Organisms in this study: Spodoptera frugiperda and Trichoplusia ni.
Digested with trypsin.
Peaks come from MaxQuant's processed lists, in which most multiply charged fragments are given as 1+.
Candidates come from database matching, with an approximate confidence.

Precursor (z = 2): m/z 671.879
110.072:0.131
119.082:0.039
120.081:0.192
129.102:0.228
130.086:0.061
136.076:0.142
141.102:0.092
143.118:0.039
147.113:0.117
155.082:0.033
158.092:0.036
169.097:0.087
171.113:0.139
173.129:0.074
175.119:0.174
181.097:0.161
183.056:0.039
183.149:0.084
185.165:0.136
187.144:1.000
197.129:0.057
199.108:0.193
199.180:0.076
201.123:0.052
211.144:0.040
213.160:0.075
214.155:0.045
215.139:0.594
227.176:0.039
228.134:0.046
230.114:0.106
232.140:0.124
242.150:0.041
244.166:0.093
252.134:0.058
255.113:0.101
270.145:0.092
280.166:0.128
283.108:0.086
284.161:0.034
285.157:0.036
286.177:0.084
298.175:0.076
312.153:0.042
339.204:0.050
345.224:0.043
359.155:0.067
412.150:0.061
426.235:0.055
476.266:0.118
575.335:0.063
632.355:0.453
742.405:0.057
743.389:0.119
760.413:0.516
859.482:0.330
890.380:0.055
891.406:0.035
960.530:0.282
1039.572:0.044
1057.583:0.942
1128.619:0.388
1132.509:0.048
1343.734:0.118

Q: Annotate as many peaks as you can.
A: 175.119 y1 +R, 232.140 y2 +G, 345.224 y3 +I, 476.266 y4 +M, 575.335 y5 +V, 632.355 y6 +G, 760.413 y7 +Q, 859.482 y8 +V, 960.530 y9 +T, 1057.583 y10 +P, 1128.619 y11 +A, 215.139 b2 +TI, 286.177 b3 +A, 158.092 y1-NH3, 743.389 y7-NH3, 1039.572 y10-H2O, 197.129 b2-H2O, 187.144 a2, 141.102 internal AP-CO, 143.118 internal IG-CO, 169.097 internal AP, 171.113 internal IG, 173.129 internal TV-CO, 181.097 internal PT-H2O, 199.108 internal PT, 201.123 internal TV, 228.134 internal VQ, 252.134 internal APT-H2O, 270.145 internal APT, 280.166 internal PTV-H2O, 285.157 internal VQG, 298.175 internal PTV, 426.235 internal PTVQ

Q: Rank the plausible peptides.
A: TIAPTVQGVMIGR
Conf.: secure

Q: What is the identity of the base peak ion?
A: That's a2 at m/z 187.144, in other words the first 2 residues (TI), charge 1+, minus CO.

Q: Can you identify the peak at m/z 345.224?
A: m/z 345.224 represents y3, namely the last 3 residues (IGR), charge 1+.